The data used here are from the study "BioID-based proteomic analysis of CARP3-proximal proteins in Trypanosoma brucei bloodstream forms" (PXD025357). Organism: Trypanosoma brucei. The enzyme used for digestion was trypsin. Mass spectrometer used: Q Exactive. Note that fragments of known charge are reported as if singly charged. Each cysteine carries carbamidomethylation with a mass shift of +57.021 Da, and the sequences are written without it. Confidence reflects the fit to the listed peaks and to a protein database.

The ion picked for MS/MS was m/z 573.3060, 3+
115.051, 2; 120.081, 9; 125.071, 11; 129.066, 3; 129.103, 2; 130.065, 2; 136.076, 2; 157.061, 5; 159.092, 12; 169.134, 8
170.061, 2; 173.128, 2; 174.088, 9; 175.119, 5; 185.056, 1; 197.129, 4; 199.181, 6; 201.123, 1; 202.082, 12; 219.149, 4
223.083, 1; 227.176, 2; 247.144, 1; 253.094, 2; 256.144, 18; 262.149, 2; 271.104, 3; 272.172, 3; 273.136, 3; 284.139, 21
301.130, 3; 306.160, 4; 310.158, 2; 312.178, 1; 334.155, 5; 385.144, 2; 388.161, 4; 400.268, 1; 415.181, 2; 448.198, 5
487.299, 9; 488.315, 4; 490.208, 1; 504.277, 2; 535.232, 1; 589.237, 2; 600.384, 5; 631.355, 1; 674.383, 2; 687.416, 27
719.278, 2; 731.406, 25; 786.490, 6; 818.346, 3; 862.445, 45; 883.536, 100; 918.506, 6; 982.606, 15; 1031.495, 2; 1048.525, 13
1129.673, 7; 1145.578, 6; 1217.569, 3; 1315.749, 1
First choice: NSSNWFVPVSISKPR, almost certain, 99%
Modifications: none | Chemical formula: C78H120N22O22 | Bond coverage: 12 of 14 | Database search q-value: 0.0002 | From protein: PIH1 N-terminal domain-containing protein (Tb10.389.0670, Q388W0)
Annotated peaks: 883.54 = y8; 687.42 = y6; 982.61 = y9; 159.09 = imm(W); 202.08 = b2; 120.08 = imm(F); 487.30 = y4; 174.09 = a2; 169.13 = int(VP-CO); 1129.67 = y10; 786.49 = y7; 334.16 = int(WF); 448.20 = int(NWF); 175.12 = y1; 600.38 = y5; 197.13 = int(VP); 388.16 = int(SNW); 306.16 = int(WF-CO); 219.15 = int(FV-CO); 273.14 = int(NW-CO); 301.13 = int(NW); 818.35 = b7-NH3; 272.17 = y2; 271.10 = b3-H2O; 719.28 = b6-NH3; 385.14 = b4-H2O; 173.13 = int(SI-CO); 1031.50 = b9; 589.24 = b5; 185.06 = b2-NH3; 535.23 = int(SNWF); 400.27 = y3; 201.12 = int(SI); 247.14 = int(FV); 1315.75 = y11